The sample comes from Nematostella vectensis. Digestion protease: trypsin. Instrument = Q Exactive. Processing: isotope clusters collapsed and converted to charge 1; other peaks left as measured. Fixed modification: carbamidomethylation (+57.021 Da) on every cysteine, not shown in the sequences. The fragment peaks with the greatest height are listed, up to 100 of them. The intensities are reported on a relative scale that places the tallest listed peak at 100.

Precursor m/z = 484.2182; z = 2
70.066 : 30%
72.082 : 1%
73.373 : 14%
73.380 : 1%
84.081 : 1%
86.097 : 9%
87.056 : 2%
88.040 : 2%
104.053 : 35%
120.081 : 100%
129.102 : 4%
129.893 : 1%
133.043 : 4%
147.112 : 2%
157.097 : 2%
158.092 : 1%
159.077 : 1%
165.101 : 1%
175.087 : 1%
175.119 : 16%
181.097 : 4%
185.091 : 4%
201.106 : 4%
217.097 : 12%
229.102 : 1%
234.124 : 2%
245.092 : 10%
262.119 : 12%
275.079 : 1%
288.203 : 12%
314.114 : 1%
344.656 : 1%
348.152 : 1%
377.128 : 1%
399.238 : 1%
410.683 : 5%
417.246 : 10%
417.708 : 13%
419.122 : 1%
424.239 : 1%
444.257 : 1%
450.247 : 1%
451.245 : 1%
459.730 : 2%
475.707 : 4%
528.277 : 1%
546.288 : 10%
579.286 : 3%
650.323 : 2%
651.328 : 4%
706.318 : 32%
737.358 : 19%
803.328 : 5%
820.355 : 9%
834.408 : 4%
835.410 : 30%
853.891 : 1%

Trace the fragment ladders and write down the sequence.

In neutral form, the 2+ precursor at m/z 484.2182 has a mass of 966.422 Da.

Here is the y series, read from the C-terminus and starting from water plus a proton (19.018):
y1 175.119: +156.101 = R
y2 288.203: +113.084 = L/I
y3 417.246: +129.043 = E
y4 546.288: +129.042 = E
y5 706.318: +160.030 = C(+57.02)
y6 820.355: +114.037 = N
Mass difference, last y ion to MH+: 147.07 = F

The peptide in the match is FNCEELR, at 966.423 Da by calculation. Telling L from I takes more than these masses.

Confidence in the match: 99%
Fragment annotation:
| m/z | ion |
|---|---|
| 175.119 | y1 +R |
| 288.203 | y2 +L |
| 417.246 | y3 +E |
| 546.288 | y4 +E |
| 706.318 | y5 +C |
| 820.355 | y6 +N |
| 410.683 | y6 2+ |
| 262.119 | b2 +FN |
| 158.092 | y1-NH3 |
| 399.238 | y3-H2O |
| 528.277 | y4-H2O |
| 344.656 | y5-H2O 2+ |
| 803.328 | y6-NH3 |
| 245.092 | b2-NH3 |
| 234.124 | a2 |
| 475.707 | precursor-NH3 2+ |
| 275.079 | internal-NC |
| 419.122 | internal-CEE |
| 86.097 | immonium L/I |
| 87.056 | immonium N |
| 120.081 | immonium F |
| 133.043 | immonium C(cam) |